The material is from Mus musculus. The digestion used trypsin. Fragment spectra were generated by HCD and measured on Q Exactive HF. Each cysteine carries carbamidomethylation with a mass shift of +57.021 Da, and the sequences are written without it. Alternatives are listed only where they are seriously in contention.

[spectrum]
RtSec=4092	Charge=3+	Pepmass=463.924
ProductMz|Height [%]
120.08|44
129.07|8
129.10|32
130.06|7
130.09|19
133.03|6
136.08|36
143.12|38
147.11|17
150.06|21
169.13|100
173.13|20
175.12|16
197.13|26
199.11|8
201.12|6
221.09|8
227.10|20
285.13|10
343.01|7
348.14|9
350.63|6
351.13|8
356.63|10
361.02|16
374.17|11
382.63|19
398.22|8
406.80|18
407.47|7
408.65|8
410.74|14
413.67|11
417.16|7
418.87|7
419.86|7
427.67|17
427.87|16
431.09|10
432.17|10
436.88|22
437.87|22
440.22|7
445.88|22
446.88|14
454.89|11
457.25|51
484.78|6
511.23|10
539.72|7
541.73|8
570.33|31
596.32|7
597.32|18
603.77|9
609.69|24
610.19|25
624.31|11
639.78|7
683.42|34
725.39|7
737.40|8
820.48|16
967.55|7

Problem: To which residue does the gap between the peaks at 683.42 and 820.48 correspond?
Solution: The separation is 137.06, consistent with histidine (H) at residue mass 137.06.

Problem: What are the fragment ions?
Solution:
m/z 175.12: y1 +R
m/z 457.25: y4 +PGQ
m/z 570.33: y5 +L
m/z 683.42: y6 +L
m/z 820.48: y7 +H
m/z 410.74: y7^2
m/z 967.55: y8 +F
m/z 597.32: y10^2 +PE
m/z 197.13: b2 +PV
m/z 440.22: y4-17
m/z 169.13: a2
m/z 374.17: PEF internal
m/z 398.22: FHL internal
m/z 511.23: PEFH internal
m/z 624.31: PEFHL internal
m/z 737.40: PEFHLL internal
m/z 120.08: F immonium

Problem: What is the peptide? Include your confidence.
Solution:
1) PVPEFHLLPGQR, probability 0.99

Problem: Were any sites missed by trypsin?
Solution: Missed sites: 0.